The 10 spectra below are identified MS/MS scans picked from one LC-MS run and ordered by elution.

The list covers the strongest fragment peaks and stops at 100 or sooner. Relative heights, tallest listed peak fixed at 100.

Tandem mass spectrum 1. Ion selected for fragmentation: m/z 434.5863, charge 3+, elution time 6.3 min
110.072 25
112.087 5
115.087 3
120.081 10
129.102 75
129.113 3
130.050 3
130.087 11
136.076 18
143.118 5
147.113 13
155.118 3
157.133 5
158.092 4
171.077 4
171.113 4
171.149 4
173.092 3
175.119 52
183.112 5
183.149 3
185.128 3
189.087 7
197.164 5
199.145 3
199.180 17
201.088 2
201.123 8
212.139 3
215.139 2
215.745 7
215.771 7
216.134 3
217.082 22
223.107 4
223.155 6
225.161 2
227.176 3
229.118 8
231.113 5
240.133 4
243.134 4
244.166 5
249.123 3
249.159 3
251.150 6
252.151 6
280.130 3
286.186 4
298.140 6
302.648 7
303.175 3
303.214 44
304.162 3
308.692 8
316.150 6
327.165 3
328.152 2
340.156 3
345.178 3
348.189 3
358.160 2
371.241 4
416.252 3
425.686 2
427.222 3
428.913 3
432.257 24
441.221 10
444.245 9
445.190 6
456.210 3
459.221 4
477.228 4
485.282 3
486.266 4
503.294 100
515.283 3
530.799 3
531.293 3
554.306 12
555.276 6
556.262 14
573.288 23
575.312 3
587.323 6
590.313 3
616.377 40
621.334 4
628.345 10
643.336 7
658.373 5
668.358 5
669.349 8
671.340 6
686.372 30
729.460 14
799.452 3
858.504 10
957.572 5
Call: KSEVELIAEKR
P(correct): 99%
Marked peaks: 503.294 y4; 175.119 y1; 303.214 y2; 616.377 y5; 686.372 b6; 432.257 y3; 573.288 b5; 217.082 int. SE; 199.180 int. LI-CO; 729.460 y6; 556.262 b5-NH3; 858.504 y7; 444.245 b4; 229.118 int. EV; 308.692 y5 2+; 201.123 int. EV-CO; 669.349 b6-NH3; 189.087 int. SE-CO; 555.276 b5-H2O; 252.151 y4 2+; 587.323 y10 2+; 445.190 int. SEVE; 316.150 int. SEV; 298.140 int. SEV-H2O; 112.087 imm. R-NH3; 957.572 y8; 658.373 a6; 157.133 int. IA-CO; 668.358 b6-H2O; 486.266 y4-NH3; 286.186 y2-NH3; 158.092 y1-NH3; 243.134 int. EL; 129.113 imm. R; 227.176 int. LI; 416.252 a4; 327.165 b3-H2O; 173.092 b3 2+; 345.178 b3; 216.134 b2; 428.913 prec-NH3 3+; 185.128 int. IA; 485.282 y4-H2O; 799.452 b7; 427.222 b4-NH3; 201.088 int. AE; 328.152 b3-NH3; 358.160 int. EVE; 215.139 int. EL-CO

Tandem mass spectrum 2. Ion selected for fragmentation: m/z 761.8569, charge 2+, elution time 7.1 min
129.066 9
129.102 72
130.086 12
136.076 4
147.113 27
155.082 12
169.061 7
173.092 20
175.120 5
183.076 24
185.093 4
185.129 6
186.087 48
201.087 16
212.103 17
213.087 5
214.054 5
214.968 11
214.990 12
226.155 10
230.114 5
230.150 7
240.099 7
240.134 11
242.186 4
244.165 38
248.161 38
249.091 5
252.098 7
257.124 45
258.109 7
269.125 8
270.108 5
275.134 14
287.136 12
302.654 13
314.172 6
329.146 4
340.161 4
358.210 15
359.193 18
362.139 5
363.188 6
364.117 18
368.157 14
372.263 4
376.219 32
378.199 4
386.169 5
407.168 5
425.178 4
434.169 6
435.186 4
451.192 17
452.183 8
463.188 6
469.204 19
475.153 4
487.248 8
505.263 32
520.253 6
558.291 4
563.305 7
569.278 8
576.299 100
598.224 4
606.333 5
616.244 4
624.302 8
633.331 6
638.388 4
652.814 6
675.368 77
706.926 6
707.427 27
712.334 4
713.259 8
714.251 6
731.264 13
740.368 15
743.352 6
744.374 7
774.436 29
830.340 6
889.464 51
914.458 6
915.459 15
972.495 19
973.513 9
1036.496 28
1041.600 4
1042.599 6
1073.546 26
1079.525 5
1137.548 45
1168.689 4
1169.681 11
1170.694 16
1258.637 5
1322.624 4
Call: EAGQTM[+15.9949]DVVAEQTK
P(correct): 99%
Marked peaks: 576.299 y5; 675.368 y6; 129.102 y1-H2O; 889.464 y8; 186.087 int. GQ; 1137.548 y10; 257.124 int. AGQ; 248.161 y2; 376.219 y3; 505.263 y4; 774.436 y7; 1036.496 y9; 147.113 y1; 1073.546 y10-CH4SO; 183.076 b2-H2O; 173.092 a2; 469.204 b5-H2O; 972.495 y9-CH4SO; 359.193 y3-NH3; 364.117 int. TM[+15.9949]D; 201.087 b2; 358.210 y3-H2O; 368.157 b4-H2O; 731.264 b7-H2O; 287.136 int. GQT; 130.086 y1-NH3; 129.066 int. AG; 569.278 y10 2+; 487.248 y4-H2O; 269.125 int. GQT-H2O; 624.302 y11-H2O 2+; 230.150 y2-H2O; 258.109 b3; 240.099 b3-H2O; 434.169 int. GQTM[+15.9949]; 652.814 y12-H2O 2+; 463.188 int. TM[+15.9949]DV; 314.172 int. DVV; 830.340 b8-H2O; 362.139 int. M[+15.9949]DV; 230.114 a3; 249.091 int. TM[+15.9949]; 386.169 b4; 558.291 y5-H2O; 329.146 int. AEQ; 1322.624 y12; 616.244 b6-H2O

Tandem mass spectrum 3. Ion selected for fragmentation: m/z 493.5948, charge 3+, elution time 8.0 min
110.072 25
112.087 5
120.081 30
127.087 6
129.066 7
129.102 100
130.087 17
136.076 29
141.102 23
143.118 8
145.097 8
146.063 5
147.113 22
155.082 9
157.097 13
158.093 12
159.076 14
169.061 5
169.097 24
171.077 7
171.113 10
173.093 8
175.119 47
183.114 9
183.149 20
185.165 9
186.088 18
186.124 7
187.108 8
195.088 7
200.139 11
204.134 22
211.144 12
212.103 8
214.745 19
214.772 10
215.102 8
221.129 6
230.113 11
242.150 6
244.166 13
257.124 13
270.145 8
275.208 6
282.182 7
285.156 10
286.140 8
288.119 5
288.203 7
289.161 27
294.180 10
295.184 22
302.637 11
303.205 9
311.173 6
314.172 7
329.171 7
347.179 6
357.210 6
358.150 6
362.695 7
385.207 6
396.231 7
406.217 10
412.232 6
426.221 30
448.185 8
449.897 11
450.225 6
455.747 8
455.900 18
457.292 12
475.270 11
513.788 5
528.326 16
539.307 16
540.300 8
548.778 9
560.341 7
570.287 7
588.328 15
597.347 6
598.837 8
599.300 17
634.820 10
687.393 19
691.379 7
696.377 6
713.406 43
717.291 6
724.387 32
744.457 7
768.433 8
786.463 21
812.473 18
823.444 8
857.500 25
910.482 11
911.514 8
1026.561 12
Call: LPATGESVGQLHGGR
P(correct): 99%
Marked peaks: 175.119 y1; 724.387 y7; 426.221 y4; 289.161 y3; 110.072 imm. H; 183.149 a2; 455.900 y14 3+; 599.300 y12 2+; 539.307 y5; 158.093 y1-NH3; 211.144 b2; 230.113 int. ATG; 910.482 y9; 634.820 y13 2+; 285.156 int. VGQ; 548.778 y11 2+; 823.444 y8; 455.747 y9 2+; 212.103 int. ATG-H2O; 270.145 int. PAT; 282.182 b3; 362.695 y7 2+; 412.232 y8 2+; 288.119 int. TGE; 112.087 imm. R-NH3
Further peaks fit a co-eluting peptide: KAVVLWNR/2 at m/z 493.30, with 200.139 b2; 588.328 y4; 687.393 y5; 786.463 y6; 857.500 y7

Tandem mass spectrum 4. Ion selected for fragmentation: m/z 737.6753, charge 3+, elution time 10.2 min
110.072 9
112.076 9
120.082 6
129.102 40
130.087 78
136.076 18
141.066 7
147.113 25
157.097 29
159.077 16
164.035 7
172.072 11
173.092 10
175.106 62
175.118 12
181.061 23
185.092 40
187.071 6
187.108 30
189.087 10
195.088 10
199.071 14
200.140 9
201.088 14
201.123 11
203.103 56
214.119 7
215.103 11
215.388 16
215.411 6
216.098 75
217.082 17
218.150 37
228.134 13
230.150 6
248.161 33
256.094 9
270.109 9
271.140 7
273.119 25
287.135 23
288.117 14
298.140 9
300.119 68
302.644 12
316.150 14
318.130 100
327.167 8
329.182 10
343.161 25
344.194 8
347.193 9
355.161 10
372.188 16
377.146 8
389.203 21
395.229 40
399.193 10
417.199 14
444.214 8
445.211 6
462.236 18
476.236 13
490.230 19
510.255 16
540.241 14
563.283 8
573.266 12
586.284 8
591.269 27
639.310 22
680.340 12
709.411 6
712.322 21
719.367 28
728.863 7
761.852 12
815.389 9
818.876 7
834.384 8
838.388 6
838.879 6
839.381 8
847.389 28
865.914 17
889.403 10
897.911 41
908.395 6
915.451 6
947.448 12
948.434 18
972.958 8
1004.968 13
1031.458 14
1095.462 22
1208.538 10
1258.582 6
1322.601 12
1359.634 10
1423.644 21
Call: TTDVTGNVTNIM[+15.9949]NDKDEEAK
P(correct): 99%
Marked peaks: 318.130 b3; 130.087 y1-NH3; 216.098 int. TN; 300.119 b3-H2O; 175.106 a2; 203.103 b2; 897.911 y16 2+; 185.092 b2-H2O; 129.102 y1-H2O; 218.150 y2; 187.108 int. DV-CO; 847.389 y15 2+; 591.269 y5; 273.119 int. TGN; 147.113 y1; 1095.462 y9; 389.203 a4; 1423.644 y12; 712.322 y12 2+; 948.434 y8; 865.914 y16-CH4SO 2+; 217.082 int. TD; 372.188 int. VTGN; 159.077 int. TG; 1031.458 y9-CH4SO; 199.071 int. TD-H2O; 316.150 int. TDV; 417.199 b4; 201.088 int. EA; 1004.968 y18 2+; 476.236 y4; 228.134 int. NI; 1322.601 y11; 947.448 y17 2+; 761.852 y13 2+; 215.103 int. DV; 172.072 int. GN; 201.123 y2-NH3; 329.182 y3-H2O; 889.403 y16-NH3 2+; 1359.634 b13-H2O; 189.087 int. TD-CO; 1208.538 y10; 173.092 int. EA-CO; 298.140 int. TDV-H2O; 347.193 y3; 200.140 y2-H2O; 815.389 y15-CH4SO 2+; 839.381 y15-NH3 2+ isotope; 972.958 y18-CH4SO 2+; 834.384 y7; 141.066 int. TG-H2O; 818.876 y14 2+; 214.119 int. NV; 271.140 int. GNV; 915.451 y17-CH4SO 2+; 838.879 y15-NH3 2+; 838.388 y15-H2O 2+

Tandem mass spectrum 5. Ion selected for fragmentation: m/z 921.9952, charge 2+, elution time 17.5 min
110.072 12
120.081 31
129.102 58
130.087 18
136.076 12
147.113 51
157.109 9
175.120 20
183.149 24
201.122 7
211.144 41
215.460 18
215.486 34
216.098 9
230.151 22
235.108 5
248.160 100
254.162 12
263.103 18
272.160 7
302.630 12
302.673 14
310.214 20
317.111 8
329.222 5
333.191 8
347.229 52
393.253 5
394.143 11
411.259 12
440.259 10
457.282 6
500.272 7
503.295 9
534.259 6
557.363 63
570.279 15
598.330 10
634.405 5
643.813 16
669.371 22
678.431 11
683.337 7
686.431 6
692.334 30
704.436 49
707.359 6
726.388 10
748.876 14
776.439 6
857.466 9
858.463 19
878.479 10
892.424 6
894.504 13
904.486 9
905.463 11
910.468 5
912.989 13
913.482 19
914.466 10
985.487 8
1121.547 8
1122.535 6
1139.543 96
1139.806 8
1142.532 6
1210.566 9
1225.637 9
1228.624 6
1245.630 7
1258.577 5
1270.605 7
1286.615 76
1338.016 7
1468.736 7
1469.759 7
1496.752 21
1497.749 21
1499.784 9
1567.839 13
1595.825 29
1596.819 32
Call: RPSVGTAGPSGGDFPLVTK
P(correct): 99%
Marked peaks: 248.160 y2; 1139.543 b13; 1286.615 b14; 557.363 y5; 129.102 y1-H2O; 347.229 y3; 147.113 y1; 704.436 y6; 211.144 int. PL; 1596.819 b17 isotope; 120.081 imm. F; 692.334 b15 2+; 1595.825 b17; 183.149 int. PL-CO; 669.371 b7; 230.151 y2-H2O; 1497.749 b16 isotope; 1496.752 b16; 310.214 int. PLV; 913.482 prec-NH3 2+; 858.463 y8-H2O; 263.103 int. DF; 130.087 y1-NH3; 643.813 b14 2+; 570.279 b13 2+; 748.876 b16 2+; 912.989 prec-H2O 2+; 411.259 int. PLVT; 254.162 b2; 726.388 b8; 440.259 b4; 598.330 b6; 1121.547 b13-H2O; 317.111 int. SGGD; 683.337 b15-H2O 2+; 1245.630 y13; 201.122 int. VT; 1228.624 y13-NH3; 457.282 int. FPLV; 1122.535 b13-NH3; 686.431 y6-H2O; 235.108 int. DF-CO; 910.468 b10; 329.222 y3-H2O

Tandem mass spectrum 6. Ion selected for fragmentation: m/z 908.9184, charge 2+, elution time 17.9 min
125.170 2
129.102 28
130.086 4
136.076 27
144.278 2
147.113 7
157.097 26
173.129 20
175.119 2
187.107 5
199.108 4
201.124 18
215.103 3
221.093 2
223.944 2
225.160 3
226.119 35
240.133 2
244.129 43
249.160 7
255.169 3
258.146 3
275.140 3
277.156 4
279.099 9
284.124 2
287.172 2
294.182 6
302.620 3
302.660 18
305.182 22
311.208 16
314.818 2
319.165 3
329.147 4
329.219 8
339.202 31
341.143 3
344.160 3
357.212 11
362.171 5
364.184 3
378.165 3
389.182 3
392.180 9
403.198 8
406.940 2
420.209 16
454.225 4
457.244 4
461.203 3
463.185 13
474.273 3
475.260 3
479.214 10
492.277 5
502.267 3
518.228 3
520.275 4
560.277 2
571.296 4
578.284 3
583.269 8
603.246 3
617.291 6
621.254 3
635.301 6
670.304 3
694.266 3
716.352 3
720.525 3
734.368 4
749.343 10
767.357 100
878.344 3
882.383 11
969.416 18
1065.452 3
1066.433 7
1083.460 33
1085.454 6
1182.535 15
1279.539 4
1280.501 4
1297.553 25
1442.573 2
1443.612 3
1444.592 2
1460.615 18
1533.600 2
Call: GVSLYDVNSDPSYDGTK
P(correct): 99%
Marked peaks: 767.357 y7; 244.129 b3; 226.119 b3-H2O; 1083.460 y10; 339.202 b4-H2O; 129.102 a2; 136.076 imm. Y; 157.097 b2; 1297.553 y12; 305.182 y3; 173.129 int. SL-CO; 201.124 int. SL; 1460.615 y13; 969.416 y9; 420.209 y4; 1182.535 y11; 463.185 int. DPSY; 882.383 y8; 357.212 b4; 749.343 y7-H2O; 479.214 int. SLYD; 279.099 int. YD; 392.180 int. LYD; 583.269 y5; 329.219 a4; 249.160 int. LY-CO; 1066.433 y10-NH3; 147.113 y1; 617.291 b6-H2O; 635.301 b6; 187.107 int. VS; 277.156 int. LY; 1279.539 y12-H2O; 734.368 b7; 520.275 b5; 329.147 int. DVN; 130.086 y1-NH3; 670.304 y6; 378.165 int. YDV; 1065.452 y10-H2O; 621.254 int. PSYDGT; 502.267 b5-H2O; 215.103 int. DV; 364.184 int. SLY; 287.172 y3-H2O

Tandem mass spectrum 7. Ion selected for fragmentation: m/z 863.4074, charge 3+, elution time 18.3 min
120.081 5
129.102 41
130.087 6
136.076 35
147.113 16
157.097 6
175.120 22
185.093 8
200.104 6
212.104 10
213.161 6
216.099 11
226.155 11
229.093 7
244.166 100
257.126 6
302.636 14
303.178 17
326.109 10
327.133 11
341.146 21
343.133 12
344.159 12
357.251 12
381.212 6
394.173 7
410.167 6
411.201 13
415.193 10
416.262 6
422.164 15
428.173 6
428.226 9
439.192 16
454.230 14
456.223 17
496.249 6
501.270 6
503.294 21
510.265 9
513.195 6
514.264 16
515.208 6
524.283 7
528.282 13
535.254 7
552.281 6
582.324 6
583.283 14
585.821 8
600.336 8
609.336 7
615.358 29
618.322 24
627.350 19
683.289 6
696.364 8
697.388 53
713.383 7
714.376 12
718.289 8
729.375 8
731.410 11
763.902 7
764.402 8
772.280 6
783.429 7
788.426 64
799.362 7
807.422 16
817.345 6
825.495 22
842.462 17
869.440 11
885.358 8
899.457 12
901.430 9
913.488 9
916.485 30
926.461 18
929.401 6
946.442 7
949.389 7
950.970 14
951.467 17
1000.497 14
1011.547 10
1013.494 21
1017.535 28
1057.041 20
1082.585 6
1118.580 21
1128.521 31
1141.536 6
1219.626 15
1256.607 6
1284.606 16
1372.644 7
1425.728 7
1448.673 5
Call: VSQQALSPDNTYGVDSGGDPNEIPK
P(correct): 99%
Marked peaks: 244.166 y2; 697.388 y6; 129.102 y1-H2O; 136.076 imm. Y; 1128.521 y11; 341.146 int. PNE; 1013.494 y10; 627.350 b6; 926.461 b9; 147.113 y1; 514.264 b5; 1284.606 y13; 454.230 int. PNEI; 714.376 b7; 357.251 y3; 344.159 int. SQQ; 226.155 y2-H2O; 327.133 int. PDN; 869.440 y8; 415.193 int. SQQA; 696.364 b7-H2O; 600.336 y5; 609.336 b6-H2O; 1141.536 b11; 130.087 y1-NH3; 582.324 y5-H2O; 496.249 b5-H2O; 929.401 y18-NH3 2+

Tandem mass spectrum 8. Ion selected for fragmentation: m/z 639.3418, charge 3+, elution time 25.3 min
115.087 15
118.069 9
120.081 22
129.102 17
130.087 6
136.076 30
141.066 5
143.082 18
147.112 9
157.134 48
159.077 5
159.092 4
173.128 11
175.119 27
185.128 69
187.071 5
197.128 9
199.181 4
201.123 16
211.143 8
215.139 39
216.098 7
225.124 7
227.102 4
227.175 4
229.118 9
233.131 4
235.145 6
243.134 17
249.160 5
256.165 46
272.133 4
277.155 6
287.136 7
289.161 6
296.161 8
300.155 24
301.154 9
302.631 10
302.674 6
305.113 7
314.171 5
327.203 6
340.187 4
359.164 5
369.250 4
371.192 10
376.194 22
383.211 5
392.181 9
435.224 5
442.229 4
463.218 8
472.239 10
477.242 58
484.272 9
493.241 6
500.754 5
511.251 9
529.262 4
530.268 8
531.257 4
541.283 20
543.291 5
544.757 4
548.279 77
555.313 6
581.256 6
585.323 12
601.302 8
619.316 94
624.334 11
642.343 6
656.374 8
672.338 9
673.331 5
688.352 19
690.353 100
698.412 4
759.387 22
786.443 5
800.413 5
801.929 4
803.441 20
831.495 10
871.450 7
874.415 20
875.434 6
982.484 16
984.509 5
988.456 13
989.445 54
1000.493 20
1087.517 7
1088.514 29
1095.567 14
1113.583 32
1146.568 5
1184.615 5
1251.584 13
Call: ELASQLKDDLLAAATSNR
P(correct): 99%
Marked peaks: 690.353 y7; 619.316 y6; 548.279 y5; 185.128 int. LA; 477.242 y4; 157.134 int. LA-CO; 256.165 int. LAA; 215.139 a2; 1113.583 b10; 175.119 y1; 376.194 y3; 1000.493 b9; 803.441 y8; 143.082 int. AA; 243.134 b2; 982.484 b9-H2O; 201.123 int. DL-CO; 115.087 int. AA-CO; 1095.567 b10-H2O; 624.334 b6-H2O; 472.239 int. LKDD; 672.338 y7-H2O; 511.251 b5-H2O; 301.154 y6-H2O 2+; 229.118 int. DL; 530.268 y5-H2O; 601.302 y6-H2O; 296.161 b3-H2O; 871.450 b17 2+; 225.124 b2-H2O; 287.136 int. ASQ; 216.098 int. SQ; 289.161 y2; 327.203 int. LAAA; 642.343 b6; 359.164 y3-NH3; 141.066 int. AS-H2O; 1146.568 y11; 673.331 y7-NH3; 500.754 b9 2+; 314.171 b3; 159.077 int. AS; 369.250 int. LLAA; 227.175 int. LL; 199.181 int. LL-CO; 529.262 b5; 801.929 y15 2+; 272.133 y2-NH3; 531.257 y5-NH3

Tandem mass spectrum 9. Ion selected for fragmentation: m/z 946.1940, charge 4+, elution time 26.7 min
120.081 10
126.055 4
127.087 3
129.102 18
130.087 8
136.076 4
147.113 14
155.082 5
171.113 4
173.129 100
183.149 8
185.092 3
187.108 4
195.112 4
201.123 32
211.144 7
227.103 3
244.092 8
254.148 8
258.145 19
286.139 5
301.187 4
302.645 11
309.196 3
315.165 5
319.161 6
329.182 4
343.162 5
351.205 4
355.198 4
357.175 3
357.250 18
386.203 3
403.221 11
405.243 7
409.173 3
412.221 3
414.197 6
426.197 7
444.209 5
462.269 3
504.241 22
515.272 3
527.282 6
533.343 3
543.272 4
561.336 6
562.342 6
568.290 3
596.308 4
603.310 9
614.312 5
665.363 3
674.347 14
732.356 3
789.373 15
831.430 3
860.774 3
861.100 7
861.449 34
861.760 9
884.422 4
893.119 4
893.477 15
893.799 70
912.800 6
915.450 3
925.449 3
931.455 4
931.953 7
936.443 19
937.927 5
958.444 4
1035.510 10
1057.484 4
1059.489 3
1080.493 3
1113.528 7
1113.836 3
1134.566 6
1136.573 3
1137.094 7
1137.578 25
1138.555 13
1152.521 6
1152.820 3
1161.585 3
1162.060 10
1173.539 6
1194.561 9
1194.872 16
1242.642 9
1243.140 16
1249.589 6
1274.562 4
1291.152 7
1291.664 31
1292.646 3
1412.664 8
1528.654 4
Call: SLGADVAIDYTKENFEDM[+15.9949]PEKYDVVFDAVGQGDK
P(correct): 99%
Marked peaks: 173.129 a2; 201.123 b2; 504.241 y5; 936.443 y9; 258.145 b3; 129.102 y1-H2O; 789.373 y8; 147.113 y1; 674.347 y7; 1035.510 y10; 120.081 imm. F; 603.310 y6; 1412.664 y13; 244.092 int. GAD; 130.087 y1-NH3; 1113.528 y29 3+; 426.197 b5-H2O; 319.161 y3; 343.162 int. GADV; 286.139 int. ADV; 614.312 b7; 444.209 b5; 329.182 b4; 355.198 int. PEK; 301.187 a4; 136.076 imm. Y; 1274.562 y22 2+; 596.308 b7-H2O; 543.272 b6; 357.175 int. LGAD; 732.356 int. PEKYDV; 1080.493 y28 3+

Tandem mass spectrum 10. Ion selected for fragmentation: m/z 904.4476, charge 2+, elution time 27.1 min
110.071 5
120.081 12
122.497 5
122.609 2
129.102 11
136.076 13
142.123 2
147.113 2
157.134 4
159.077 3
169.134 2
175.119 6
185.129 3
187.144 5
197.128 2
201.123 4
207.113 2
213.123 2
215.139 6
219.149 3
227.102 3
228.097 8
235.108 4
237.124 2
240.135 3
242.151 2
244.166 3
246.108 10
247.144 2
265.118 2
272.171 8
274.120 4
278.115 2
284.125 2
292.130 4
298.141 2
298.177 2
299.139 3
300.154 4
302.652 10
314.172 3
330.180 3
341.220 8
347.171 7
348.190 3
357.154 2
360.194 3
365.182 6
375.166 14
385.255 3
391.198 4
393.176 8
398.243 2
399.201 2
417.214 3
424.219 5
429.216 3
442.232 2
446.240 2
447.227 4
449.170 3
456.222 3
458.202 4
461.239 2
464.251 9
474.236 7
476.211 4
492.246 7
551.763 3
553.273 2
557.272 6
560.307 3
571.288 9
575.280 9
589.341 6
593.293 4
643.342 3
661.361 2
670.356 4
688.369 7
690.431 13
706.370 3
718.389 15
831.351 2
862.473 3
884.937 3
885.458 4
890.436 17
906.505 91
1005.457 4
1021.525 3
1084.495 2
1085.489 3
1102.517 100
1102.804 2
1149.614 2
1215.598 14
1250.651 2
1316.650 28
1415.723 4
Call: TGSFVTLPDGDEGFLPR
P(correct): 99%
Marked peaks: 1102.517 y10; 1316.650 y12; 890.436 y8; 718.389 y6; 375.166 b4-H2O; 1215.598 y11; 120.081 imm. F; 246.108 b3; 464.251 a5; 575.280 b6-H2O; 393.176 b4; 272.171 y2; 228.097 b3-H2O; 688.369 b7-H2O; 474.236 b5-H2O; 492.246 b5; 175.119 y1; 215.139 int. TL; 365.182 a4; 589.341 y5; 187.144 int. TL-CO; 1005.457 y9; 447.227 int. EGFL; 201.123 int. VT; 274.120 int. GSF-H2O; 1415.723 y13; 391.198 int. GSFV; 292.130 int. GSF; 235.108 int. SF; 593.293 b6; 385.255 y3; 1085.489 y10-NH3; 330.180 int. FVT-H2O; 219.149 int. FV-CO; 706.370 b7; 449.170 int. DEGF; 551.763 y10 2+; 348.190 int. FVT; 159.077 b2; 247.144 int. FV; 207.113 int. SF-CO; 197.128 int. TL-H2O

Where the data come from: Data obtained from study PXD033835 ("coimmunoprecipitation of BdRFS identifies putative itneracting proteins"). Sample: Brachypodium distachyon. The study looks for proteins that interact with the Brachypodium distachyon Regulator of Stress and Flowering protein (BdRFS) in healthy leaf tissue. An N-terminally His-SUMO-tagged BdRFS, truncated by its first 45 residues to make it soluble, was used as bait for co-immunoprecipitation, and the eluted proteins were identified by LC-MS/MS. The sample: material: leaf; health: healthy; extract: co-immunoprecipitation eluate, in-gel trypsin digest. Cleaved with trypsin. Which instrument and fragmentation? Q Exactive HF and HCD.